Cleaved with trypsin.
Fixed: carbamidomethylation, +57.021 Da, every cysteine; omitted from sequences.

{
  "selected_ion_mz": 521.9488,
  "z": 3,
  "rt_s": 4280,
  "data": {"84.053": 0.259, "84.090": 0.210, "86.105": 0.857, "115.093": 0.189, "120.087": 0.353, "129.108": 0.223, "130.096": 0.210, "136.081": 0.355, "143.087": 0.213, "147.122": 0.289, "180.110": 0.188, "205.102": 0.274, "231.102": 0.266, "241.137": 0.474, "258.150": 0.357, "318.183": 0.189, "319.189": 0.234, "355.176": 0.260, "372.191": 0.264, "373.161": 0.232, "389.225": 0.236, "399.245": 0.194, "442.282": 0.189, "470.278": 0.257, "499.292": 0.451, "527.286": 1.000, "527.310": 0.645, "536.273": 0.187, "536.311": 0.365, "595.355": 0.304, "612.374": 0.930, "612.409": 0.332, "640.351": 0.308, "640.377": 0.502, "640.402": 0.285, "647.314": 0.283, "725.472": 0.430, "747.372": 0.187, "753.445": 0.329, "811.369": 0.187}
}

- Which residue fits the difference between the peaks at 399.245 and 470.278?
  That is a gap of 71.033, so it matches alanine (A) (residue mass 71.037).

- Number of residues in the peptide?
  13 residues in total.

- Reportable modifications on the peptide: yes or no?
  Yes, specifically oxidation on M8.

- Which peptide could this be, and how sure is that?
    RELAGILM(ox)QFNQK	very high

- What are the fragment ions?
  y3 = 389.225; y4 = 536.273; y6 = 811.369; b3 = 399.245; b4 = 470.278; b5 = 527.286; b6 = 640.377; b7 = 753.445; y3-17 = 372.191; y5-17 = 647.314; y6-64 = 747.372; a1 = 129.108; a2 = 258.150; a5 = 499.292; a6 = 612.374; a7 = 725.472

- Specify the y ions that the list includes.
  y3, y4 and y6.

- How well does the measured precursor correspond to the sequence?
  m/z (calc) = 521.9486; error = +0.4 ppm.

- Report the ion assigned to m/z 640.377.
  The ion at m/z 640.377 is b6, corresponding to the first 6 residues (RELAGI), charge 1+.